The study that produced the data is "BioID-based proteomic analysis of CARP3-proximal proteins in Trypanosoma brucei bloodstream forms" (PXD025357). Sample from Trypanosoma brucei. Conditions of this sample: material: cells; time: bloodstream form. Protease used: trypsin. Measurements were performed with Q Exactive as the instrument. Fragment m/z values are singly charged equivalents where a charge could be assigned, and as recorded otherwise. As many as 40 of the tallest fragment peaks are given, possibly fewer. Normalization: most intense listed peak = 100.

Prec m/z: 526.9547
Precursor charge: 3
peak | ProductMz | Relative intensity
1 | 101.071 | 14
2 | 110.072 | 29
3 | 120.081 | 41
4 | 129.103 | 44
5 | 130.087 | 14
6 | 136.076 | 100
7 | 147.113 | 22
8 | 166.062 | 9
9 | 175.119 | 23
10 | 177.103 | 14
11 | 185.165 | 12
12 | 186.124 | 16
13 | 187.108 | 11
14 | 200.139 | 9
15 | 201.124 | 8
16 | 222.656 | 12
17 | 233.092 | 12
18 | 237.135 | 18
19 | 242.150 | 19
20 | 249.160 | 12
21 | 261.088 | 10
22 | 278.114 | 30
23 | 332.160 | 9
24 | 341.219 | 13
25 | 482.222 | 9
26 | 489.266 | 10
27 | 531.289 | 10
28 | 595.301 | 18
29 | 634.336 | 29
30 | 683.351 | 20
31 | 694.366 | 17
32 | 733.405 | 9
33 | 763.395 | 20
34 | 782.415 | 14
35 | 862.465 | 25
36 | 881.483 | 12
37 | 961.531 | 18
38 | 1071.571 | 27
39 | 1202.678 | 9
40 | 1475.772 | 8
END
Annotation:
101.071: imm. Q
129.103: y1-H2O
130.087: y1-NH3
136.076: imm. Y
147.113: y1
261.088: b2-NH3
278.114: b2
341.219: int(VLQ)
763.395: y7
862.465: y8
961.531: y9
1202.678: y11
Peptide call: YNVLQVVSK(cam)SAADK (prob. 35%)
Precursor neutral mass: 1577.842 Da